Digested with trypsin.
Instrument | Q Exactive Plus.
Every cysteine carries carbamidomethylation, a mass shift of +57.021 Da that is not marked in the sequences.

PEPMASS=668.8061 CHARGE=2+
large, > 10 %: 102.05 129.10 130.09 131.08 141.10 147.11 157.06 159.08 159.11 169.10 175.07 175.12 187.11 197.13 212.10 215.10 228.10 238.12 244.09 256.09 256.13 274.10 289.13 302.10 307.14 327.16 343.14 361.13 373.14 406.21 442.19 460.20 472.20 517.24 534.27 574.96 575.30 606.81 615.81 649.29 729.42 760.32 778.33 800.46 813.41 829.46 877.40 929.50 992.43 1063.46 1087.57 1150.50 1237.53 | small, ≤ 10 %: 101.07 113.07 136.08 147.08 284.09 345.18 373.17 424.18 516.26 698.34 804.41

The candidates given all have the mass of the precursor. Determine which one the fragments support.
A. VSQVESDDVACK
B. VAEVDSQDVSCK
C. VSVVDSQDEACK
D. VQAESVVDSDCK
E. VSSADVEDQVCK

The peptide is VSSADVEDQVCK (E). The matched b and y ions number 5 for A, 3 for B, 5 for C, 3 for D and 14 for E.

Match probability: 99%
What each peak is:
m/z 147.11: y1+
m/z 307.14: y2+
m/z 406.21: y3+
m/z 534.27: y4+
m/z 649.29: y5+
m/z 778.33: y6+
m/z 877.40: y7+
m/z 992.43: y8+
m/z 1063.46: y9+
m/z 1150.50: y10+
m/z 1237.53: y11+
m/z 187.11: b2+
m/z 345.18: b4+
m/z 460.20: b5+
m/z 129.10: y1-H2O+
m/z 130.09: y1-NH3+
m/z 289.13: y2-H2O+
m/z 516.26: y4-H2O+
m/z 517.24: y4-NH3+
m/z 760.32: y6-H2O+
m/z 169.10: b2-H2O+
m/z 256.13: b3-H2O+
m/z 327.16: b4-H2O+
m/z 442.19: b5-H2O+
m/z 159.11: a2+
m/z 131.08: internal SA-CO
m/z 147.08: internal SS-CO
m/z 157.06: internal SS-H2O
m/z 159.08: internal SA
m/z 175.07: internal SS
m/z 215.10: internal DV
m/z 244.09: internal DQ
m/z 256.09: internal SAD-H2O
m/z 274.10: internal SAD
m/z 361.13: internal SSAD
m/z 373.14: internal EDQ
m/z 373.17: internal SADV
m/z 472.20: internal VEDQ
m/z 101.07: imm Q
m/z 102.05: imm E